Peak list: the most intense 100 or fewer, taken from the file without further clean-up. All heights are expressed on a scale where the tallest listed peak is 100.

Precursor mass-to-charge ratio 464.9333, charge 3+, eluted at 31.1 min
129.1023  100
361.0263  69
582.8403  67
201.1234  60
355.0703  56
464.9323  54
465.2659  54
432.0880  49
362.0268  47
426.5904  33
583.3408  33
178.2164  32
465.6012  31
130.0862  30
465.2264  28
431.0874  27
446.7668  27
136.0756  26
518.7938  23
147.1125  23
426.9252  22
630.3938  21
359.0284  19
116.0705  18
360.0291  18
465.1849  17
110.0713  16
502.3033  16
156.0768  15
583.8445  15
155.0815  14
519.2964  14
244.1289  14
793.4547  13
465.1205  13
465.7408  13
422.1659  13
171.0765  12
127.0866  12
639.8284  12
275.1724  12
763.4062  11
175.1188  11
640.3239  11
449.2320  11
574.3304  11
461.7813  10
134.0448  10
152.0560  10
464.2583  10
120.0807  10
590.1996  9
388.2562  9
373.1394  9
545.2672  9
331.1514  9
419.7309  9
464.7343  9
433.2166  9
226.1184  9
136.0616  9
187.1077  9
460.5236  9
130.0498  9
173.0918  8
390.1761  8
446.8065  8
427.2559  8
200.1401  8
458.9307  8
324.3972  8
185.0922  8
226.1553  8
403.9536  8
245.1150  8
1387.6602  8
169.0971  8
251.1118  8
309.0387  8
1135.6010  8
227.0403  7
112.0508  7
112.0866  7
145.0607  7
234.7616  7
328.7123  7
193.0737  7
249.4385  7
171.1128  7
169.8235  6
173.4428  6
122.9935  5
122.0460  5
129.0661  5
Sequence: DLKDKYKNIGAK
Chance of being right: 0.99
Modifications: none | Precursor mass error: +0.6 ppm | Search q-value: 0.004 | Protein: 60 kDa heat shock protein, mitochondrial (HSPD1, P10809) | Location: 85-96 | Taxon: Homo sapiens | Neutral mass: 1391.778 Da | Order not shown by the fragments: D4-K5, G10-A11
Peak annotations: 129.1023: y1-18, 130.0862: y1-17, 136.0756: Y immonium, 147.1125: y1, 200.1401: y2-18, 201.1234: a2, 275.1724: y3, 388.2562: y4, 426.5904: y11^3, 426.9252: y11^3 isotope, 427.2559: y11^3 2nd isotope, 458.9307: precursor-18^3, 464.9323: precursor^3, 502.3033: y5, 518.7938: y9^2, 519.2964: YKNI internal, 574.3304: y10-17^2, 582.8403: y10^2, 583.3408: y10^2 isotope, 583.8445: y10^2 2nd isotope, 630.3938: y6, 763.4062: b6, 793.4547: y7

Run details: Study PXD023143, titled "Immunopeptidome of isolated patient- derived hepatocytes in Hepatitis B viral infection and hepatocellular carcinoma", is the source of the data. The sample was sourced from Homo sapiens. The sample: extract: HLA-I bound peptides (immunoprecipitation). These are peptides measured without any protease digest. Instrument: Orbitrap Fusion Lumos; fragmentation: HCD.